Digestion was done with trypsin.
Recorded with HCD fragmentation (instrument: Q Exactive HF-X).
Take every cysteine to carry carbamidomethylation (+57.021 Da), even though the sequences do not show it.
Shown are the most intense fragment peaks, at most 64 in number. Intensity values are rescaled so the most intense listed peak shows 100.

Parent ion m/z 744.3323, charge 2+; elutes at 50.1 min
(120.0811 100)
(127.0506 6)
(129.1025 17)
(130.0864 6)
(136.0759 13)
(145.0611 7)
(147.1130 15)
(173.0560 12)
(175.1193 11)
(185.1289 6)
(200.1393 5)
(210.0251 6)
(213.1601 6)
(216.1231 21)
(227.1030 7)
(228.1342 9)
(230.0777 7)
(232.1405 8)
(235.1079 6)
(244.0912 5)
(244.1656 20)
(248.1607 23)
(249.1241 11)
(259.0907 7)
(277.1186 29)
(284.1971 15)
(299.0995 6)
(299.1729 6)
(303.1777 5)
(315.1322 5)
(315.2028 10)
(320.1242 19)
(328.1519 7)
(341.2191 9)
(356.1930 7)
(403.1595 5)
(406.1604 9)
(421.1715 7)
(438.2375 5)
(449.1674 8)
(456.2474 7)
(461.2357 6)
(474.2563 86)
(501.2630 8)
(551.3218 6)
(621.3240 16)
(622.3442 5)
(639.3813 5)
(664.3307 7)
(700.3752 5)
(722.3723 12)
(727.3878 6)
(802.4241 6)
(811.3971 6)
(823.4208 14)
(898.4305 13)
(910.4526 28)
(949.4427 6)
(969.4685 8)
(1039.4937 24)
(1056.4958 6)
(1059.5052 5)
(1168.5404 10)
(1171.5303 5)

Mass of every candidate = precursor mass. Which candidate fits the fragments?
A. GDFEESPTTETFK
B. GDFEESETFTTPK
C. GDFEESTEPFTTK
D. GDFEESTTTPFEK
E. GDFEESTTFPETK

Choose E, GDFEESTTFPETK. Count of matched b and y ions: 8 for A, 9 for B, 10 for C, 10 for D and 12 for E.

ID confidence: 99%
Ions assigned: 147.1130 y1 | 248.1607 y2 | 474.2563 y4 | 621.3240 y5 | 722.3723 y6 | 823.4208 y7 | 910.4526 y8 | 1039.4937 y9 | 1168.5404 y10 | 173.0560 b2 | 320.1242 b3 | 449.1674 b4 | 129.1025 y1-H2O | 130.0864 y1-NH3 | 456.2474 y4-H2O | 145.0611 a2 | 421.1715 a4 | 227.1030 int. PE | 249.1241 int. TF | 259.0907 int. EE | 277.1186 int. FE | 328.1519 int. PET | 406.1604 int. FEE | 120.0811 imm F